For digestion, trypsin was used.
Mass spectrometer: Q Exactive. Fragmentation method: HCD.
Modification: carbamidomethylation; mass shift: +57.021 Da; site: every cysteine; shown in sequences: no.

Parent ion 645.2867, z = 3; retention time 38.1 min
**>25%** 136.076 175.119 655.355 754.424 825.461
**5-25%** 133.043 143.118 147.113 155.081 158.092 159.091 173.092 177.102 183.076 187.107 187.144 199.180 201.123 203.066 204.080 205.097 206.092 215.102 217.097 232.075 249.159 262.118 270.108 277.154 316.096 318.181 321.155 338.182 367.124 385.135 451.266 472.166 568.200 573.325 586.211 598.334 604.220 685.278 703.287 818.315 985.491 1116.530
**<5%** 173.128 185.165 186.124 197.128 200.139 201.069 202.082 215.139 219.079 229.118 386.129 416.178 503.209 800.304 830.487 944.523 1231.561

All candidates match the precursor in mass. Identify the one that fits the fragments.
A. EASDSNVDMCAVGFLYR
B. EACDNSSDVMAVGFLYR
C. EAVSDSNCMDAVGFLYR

The peptide is EASDSNVDMCAVGFLYR (A). Matched b and y ions by option: 13 for A, 7 for B and 9 for C.

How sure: confident
Ion assignments:
y5	655.355
y6	754.424
Y immonium	136.076
y7	825.461
y1	175.119
internal LY-CO	249.159
y8	985.491
y4	598.334
C(cam) immonium	133.043
y2	338.182
b7-H2O	685.278
y2-NH3	321.155
y3	451.266
b8	818.315
b4-H2O	385.135
internal LY	277.154
b5-H2O	472.166
internal GFL	318.181
a2	173.092
b6-H2O	586.211
b6	604.220
b2-H2O	183.076
internal VD	215.102
b7	703.287
y1-NH3	158.092
internal CA	232.075
internal GF	205.097
internal GF-CO	177.102
internal SD	203.066
b3-H2O	270.108
internal CA-CO	204.080
y9	1116.530
internal VD-CO	187.107
b8-H2O	800.304
internal DSNV	416.178
y10	1231.561
internal SN	202.082